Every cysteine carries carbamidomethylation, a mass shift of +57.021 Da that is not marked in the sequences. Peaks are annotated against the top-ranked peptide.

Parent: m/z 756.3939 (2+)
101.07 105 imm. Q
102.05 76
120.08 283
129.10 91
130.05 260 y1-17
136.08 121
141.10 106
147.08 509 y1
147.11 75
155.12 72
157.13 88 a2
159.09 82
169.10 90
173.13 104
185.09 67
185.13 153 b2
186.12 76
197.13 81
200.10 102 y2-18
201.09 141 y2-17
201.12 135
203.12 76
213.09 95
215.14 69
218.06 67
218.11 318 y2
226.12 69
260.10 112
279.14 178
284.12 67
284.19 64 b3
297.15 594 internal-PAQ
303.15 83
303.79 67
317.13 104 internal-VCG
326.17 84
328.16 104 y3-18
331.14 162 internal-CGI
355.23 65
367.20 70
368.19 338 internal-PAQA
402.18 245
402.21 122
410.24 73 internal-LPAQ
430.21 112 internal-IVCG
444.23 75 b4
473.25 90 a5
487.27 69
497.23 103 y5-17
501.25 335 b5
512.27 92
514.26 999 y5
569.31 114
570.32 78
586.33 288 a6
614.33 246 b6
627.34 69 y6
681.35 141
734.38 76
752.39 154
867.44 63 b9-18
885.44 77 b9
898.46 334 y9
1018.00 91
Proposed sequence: AIVCGIPSSLPAQAQ 0.99
Chemical formula: C65H110N18O21S | Explained intensity: 61% | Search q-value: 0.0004 | Protein match: N(G),N(G)-dimethylarginine dimethylaminohydrolase 1-like (LOC116297031, A0A6P8I8P1) | Precursor neutral mass: 1510.773 Da | Peptide ends: one end was not made by the enzyme

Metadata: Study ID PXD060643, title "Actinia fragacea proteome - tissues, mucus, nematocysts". Taxonomy: Actinia fragacea. Conditions of this sample: extract: SDT buffer protein extract, trypsin digest. Protease for the digest: trypsin. For these measurements the instrument was Q Exactive HF and fragmentation was done by HCD.